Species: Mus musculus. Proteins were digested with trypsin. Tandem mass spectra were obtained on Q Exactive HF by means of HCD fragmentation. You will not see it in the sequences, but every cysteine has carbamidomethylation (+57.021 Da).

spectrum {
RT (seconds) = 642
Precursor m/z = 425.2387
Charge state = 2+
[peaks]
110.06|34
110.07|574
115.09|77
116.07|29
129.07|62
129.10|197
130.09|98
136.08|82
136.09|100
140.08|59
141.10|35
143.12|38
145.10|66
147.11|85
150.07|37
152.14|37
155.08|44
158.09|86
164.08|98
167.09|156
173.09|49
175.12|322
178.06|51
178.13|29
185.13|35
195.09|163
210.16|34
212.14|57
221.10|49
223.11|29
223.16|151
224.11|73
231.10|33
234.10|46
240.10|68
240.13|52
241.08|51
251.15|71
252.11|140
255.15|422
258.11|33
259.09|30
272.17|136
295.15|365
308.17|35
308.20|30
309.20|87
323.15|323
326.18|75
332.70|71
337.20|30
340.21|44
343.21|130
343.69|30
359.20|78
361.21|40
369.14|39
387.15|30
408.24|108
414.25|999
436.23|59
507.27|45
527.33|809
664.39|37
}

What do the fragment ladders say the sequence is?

Converting the precursor at m/z 425.2387 (2+) to neutral mass gives 848.463 Da.

y series, reading in from the C-terminus, initial value water plus a proton (19.018):
y1 175.12: +156.10 = R
y2 272.17: +97.05 = P
y3 343.21: +71.04 = A
y4 414.25: +71.04 = A
y5 527.33: +113.08 = L/I
y6 664.39: +137.06 = H
Final y -> MH+: 185.08 = a gap that could be A + N, or G + Q

b ladder from the N-terminus, baseline proton = 1.007:
b 129.07: +128.06 = a gap that could be Q, or A + G
b 323.15: +194.08 = a gap that could be G + H
b 436.23: +113.08 = L/I
b 507.27: +71.04 = A
Step from the final b ion to the whole peptide (MH+ - H2O): 324.19 = an unread stretch

b 129.07 plus y 664.39 differs from the neutral mass plus two protons by 57.02 = G

Partial sequence: (128.06 Da)GHLAAPR. L = Leu or Ile.

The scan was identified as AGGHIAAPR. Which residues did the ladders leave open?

AG accounts for the 128.06 gap (calc. 128.059).
Total: 848.462 Da calculated, 848.463 Da from the precursor.

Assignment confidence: 0.99
What each peak is:
- y_4, 414.25
- y_5, 527.33
- imm H, 110.07
- y_2-NH3, 255.15
- a_4, 295.15
- b_4, 323.15
- y_1, 175.12
- int. GH, 195.09
- int. GH-CO, 167.09
- int. HI-CO, 223.16
- int. GGH, 252.11
- y_2, 272.17
- y_3, 343.21
- a_5, 408.24
- a_3, 158.09
- y_3-NH3, 326.18
- y_6^2, 332.70
- int. HI, 251.15
- b_2, 129.07
- b_5, 436.23
- int. AAP, 240.13
- b_6, 507.27
- y_7^2, 361.21
- y_6, 664.39
- int. GHI, 308.17
- int. IA, 185.13